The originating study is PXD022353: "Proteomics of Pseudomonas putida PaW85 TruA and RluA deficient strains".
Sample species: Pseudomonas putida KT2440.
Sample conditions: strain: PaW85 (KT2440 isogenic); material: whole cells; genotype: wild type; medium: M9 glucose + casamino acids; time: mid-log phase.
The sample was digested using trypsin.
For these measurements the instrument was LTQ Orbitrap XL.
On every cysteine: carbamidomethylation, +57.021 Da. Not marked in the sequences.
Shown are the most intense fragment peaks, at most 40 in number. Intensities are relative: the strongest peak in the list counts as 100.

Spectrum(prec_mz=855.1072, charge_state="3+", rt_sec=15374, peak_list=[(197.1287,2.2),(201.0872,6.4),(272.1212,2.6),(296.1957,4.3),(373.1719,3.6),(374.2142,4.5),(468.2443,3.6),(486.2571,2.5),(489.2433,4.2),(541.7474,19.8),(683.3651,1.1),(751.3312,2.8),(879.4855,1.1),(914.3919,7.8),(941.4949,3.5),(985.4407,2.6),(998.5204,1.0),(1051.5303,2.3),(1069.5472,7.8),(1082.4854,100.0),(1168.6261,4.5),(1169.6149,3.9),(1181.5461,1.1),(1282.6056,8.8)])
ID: AEATLGGELVGAVITVPAYFDDAQR
How sure: 0.99
Calculated mass: 2562.2966 Da
Precursor mass error: +1.2 ppm
Protein match: Chaperone protein HscA homolog (hscA, Q88PK4)
Residues: 141-165
Organism: Pseudomonas putida
Residues whose order the peaks leave open: A1-E2, G6-V10, F20-D21, A23-R25
Ions assigned: 374.2142 y3; 489.2433 y4; 751.3312 y6; 914.3919 y7; 985.4407 y8; 1082.4854 y9; 541.7474 y9++; 1181.5461 y10; 1282.6056 y11; 201.0872 b2; 272.1212 b3; 373.1719 b4; 486.2571 b5; 941.4949 b10; 998.5204 b11; 1069.5472 b12; 1168.6261 b13; 468.2443 b5-H2O; 1051.5303 b12-H2O; 197.1287 int. VP